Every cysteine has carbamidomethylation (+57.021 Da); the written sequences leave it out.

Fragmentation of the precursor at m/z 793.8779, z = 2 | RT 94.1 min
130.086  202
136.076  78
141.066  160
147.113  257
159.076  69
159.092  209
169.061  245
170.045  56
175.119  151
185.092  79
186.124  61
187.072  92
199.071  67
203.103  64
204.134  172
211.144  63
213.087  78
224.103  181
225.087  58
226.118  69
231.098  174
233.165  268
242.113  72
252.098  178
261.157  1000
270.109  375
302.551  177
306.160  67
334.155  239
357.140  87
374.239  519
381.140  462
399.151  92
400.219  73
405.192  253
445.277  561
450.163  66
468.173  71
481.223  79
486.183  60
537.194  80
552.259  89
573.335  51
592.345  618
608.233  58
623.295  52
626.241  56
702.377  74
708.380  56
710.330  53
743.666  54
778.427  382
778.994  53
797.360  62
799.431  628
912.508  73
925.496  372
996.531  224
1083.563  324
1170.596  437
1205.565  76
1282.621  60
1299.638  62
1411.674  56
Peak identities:
y1: 147.113
y2: 204.134
y3: 261.157
y4: 374.239
y5: 445.277
y6: 592.345
y7: 778.427
y8: 925.496
y9: 996.531
y10: 1083.563
y11: 1170.596
y12: 1299.638
b2: 187.072
y1-17: 130.086
y2-18: 186.124
y12-17: 1282.621
b2-18: 169.061
b3-18: 270.109
b4-18: 399.151
b5-18: 486.183
a2: 159.076
internal TE-28: 203.103
internal TE-18: 213.087
internal TE: 231.098
internal FW-28: 306.160
internal FW: 334.155
internal AFW: 405.192
internal FWF: 481.223
internal AFWF: 552.259
immonium W: 159.092
Candidate: EGTESSAFWFAIGGK [very strong]
Modified residues: none
Molecular formula: C73H103N17O23
Calculated mass: 1585.7413 Da
Mass error: -0.0 ppm
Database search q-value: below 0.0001
From protein: Villin-2 (KK1_006290, A0A151U2W9)
Organism: Cajanus cajan

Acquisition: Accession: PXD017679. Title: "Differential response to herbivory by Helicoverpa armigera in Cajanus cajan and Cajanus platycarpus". Sampled organism(s): Cajanus cajan. Recorded for this sample: material: leaf. Proteolytic enzyme: trypsin. The instrument was Q Exactive HF.